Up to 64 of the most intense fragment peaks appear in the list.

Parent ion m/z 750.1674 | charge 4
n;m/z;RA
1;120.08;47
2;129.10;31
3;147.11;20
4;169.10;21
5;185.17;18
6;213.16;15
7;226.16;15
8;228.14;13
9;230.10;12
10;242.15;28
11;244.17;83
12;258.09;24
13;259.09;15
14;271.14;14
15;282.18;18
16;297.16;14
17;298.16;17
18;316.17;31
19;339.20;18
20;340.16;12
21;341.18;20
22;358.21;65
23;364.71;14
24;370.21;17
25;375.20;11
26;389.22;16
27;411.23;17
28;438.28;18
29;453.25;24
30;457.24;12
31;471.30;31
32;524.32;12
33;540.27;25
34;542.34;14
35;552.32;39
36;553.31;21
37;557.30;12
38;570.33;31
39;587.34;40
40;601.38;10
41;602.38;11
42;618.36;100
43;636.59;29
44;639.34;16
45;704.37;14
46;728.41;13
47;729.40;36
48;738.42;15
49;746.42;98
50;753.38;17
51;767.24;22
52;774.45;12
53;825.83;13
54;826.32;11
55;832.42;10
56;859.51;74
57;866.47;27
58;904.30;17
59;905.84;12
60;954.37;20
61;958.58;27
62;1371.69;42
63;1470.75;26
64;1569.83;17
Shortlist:
1. VGVNSIPAIEEVNIFKDDVVIQFINPK [0.90]
Calculated monoisotopic mass: 2996.6223 Da
Precursor error: +6.1 ppm
Bond coverage: 11 of 26
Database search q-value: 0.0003
From protein: Nascent polypeptide-associated complex subunit beta (At1g73230, Q9CAT7)
Protein positions: 46-72
Taxon: Arabidopsis thaliana
Observed mass: 2996.640 Da
Peak annotations:
ion	m/z
imm. F	120.08
a2	129.10
y1	147.11
int PA	169.10
int VI-CO	185.17
int VI	213.16
y2-H2O	226.16
int NI	228.14
int IQ	242.15
y2	244.17
int EE	259.09
int GVN	271.14
int IPA	282.18
y3-NH3	341.18
y3	358.21
b4	370.21
int NIF	375.20
int IQF	389.22
int PAIE	411.23
b5	457.24
int PAIEE	540.27
b6-H2O	552.32
b6	570.33
y5	618.36
int PAIEEV	639.34
y6-NH3	729.40
b8	738.42
y6	746.42
y7	859.51
y8	958.58

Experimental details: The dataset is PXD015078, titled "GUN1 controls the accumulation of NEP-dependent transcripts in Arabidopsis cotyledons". Derived from Arabidopsis thaliana. Soluble protein extracts from 6-day-old seedlings grown on plates with or without the plastid translation inhibitor lincomycin were analysed by DDA proteomics to find chloroplast transit peptide fragments. Wild type and gun1 mutants were compared; the runs here are wild type (Col-0) only. Protein cleavage by trypsin. Mass spectrometer used: Q Exactive.